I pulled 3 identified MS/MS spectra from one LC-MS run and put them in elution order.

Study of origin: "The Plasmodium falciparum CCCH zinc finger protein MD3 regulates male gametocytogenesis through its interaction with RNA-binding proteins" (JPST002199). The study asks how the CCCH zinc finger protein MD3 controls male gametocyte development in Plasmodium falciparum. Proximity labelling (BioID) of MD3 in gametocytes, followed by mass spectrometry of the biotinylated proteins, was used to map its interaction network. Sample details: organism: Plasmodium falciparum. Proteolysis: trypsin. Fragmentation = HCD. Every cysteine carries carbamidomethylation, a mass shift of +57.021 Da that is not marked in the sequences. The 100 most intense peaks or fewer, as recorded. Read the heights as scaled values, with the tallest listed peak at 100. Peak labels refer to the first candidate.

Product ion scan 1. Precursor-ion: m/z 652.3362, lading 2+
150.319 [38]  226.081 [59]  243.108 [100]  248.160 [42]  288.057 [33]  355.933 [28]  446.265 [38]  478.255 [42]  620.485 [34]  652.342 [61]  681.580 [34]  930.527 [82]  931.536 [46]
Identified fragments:
- 226.081: b2-NH3
- 243.108: b2
- 248.160: y2
- 478.255: y4
- 652.342: p++
- 930.527: y8
- 931.536: y8 13C
Sequences that fit: {"NQMPNKITETK": "90%"}

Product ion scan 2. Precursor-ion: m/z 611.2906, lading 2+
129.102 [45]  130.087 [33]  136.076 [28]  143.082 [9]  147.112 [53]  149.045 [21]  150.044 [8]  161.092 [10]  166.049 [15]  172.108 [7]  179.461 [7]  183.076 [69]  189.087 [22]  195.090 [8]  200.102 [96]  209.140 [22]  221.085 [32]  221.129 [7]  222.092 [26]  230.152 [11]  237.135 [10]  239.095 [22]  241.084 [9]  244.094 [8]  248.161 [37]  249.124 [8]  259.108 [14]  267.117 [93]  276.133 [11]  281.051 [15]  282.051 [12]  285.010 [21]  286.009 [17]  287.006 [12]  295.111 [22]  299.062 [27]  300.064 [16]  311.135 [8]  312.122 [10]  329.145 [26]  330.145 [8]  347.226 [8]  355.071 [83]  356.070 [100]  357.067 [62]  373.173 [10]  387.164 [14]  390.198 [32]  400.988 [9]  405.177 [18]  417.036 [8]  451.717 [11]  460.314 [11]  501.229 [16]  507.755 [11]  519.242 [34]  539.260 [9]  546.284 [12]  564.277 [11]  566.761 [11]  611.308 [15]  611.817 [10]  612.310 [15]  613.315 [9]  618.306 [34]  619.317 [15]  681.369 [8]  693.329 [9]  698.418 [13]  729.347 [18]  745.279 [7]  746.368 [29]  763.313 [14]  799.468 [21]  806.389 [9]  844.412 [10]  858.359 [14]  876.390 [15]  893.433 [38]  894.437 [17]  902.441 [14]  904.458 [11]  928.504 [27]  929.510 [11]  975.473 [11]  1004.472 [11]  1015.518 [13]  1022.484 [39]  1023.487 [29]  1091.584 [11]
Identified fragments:
- 129.102: y1-H2O
- 130.087: y1-NH3
- 147.112: y1
- 172.108: a2
- 183.076: b2-NH3
- 200.102: b2
- 311.135: b3-H2O
- 312.122: b3-NH3
- 329.145: b3
- 330.145: b3 13C
- 373.173: y3-NH3
- 387.164: QEF-H2O internal
- 390.198: y3
- 405.177: QEF internal
- 501.229: y4-H2O
- 519.242: y4
- 566.761: y9-H2O++
- 618.306: y5
- 729.347: y6-NH3
- 746.368: y6
- 893.433: y7
- 894.437: y7 13C
- 1004.472: y8-H2O
- 1022.484: y8
- 1023.487: y8 13C
Sequences that fit: {"AQEFQVENEK": "99%"}

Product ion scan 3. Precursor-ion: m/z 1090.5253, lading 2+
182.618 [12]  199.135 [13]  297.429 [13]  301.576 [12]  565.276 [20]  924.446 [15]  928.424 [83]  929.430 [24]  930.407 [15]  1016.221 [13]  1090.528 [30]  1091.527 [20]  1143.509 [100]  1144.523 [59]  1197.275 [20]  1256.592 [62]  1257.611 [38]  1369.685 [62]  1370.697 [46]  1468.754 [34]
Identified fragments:
- 565.276: y4
- 924.446: b8
- 928.424: y7
- 929.430: y7 13C
- 1090.528: p++
- 1143.509: y9
- 1256.592: y10
- 1369.685: y11
- 1370.697: y11 13C
- 1468.754: y12
Sequences that fit: {"FGSYEQVLISQPHEFNER": "90%"}